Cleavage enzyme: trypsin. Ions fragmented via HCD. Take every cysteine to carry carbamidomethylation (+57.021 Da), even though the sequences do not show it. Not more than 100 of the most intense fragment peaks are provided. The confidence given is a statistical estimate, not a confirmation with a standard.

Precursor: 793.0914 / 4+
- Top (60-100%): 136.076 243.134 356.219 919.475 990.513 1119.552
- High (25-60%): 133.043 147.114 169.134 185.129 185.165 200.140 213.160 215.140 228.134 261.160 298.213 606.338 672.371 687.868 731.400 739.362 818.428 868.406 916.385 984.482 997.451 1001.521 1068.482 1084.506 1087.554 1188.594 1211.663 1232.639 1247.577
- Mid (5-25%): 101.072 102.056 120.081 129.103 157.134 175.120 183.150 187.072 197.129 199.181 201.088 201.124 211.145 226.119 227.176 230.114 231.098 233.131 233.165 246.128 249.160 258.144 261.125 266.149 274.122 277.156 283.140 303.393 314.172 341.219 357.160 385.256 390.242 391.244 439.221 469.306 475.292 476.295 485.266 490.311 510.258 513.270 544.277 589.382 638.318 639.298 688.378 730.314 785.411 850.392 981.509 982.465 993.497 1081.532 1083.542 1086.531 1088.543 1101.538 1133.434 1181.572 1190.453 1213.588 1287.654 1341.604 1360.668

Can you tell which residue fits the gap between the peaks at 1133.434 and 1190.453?
Difference 57.019, in line with glycine (G) (residue mass 57.021).

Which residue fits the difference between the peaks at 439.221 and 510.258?
The separation is 71.037, consistent with alanine (A) at residue mass 71.037.

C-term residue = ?
K, lysine.

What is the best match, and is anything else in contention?
APGSSLGCGEGCGPQGCPVCLAEETQAYEK - 99%

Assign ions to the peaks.
101.072 Imm-Q
102.056 Imm-E
129.103 y1-H2O
133.043 Imm-C(cam)
136.076 Imm-Y
147.114 y1
226.119 b3
258.144 y2-H2O
439.221 y3
510.258 y4
513.270 b6
638.318 y5
730.314 b8
739.362 y6
850.392 y7-H2O
868.406 y7
916.385 b10
997.451 y8
1068.482 y9
1133.434 b12
1181.572 y10
1190.453 b13
1341.604 y11

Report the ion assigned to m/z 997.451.
m/z 997.451 represents y8, namely the last 8 residues (EETQAYEK), charge 1+.

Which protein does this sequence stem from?
Mucin-2 (Fcgbp, E9Q9C6, Mus musculus), residues 2195 to 2224.

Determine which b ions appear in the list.
b3, b6, b8, b10, b12 and b13.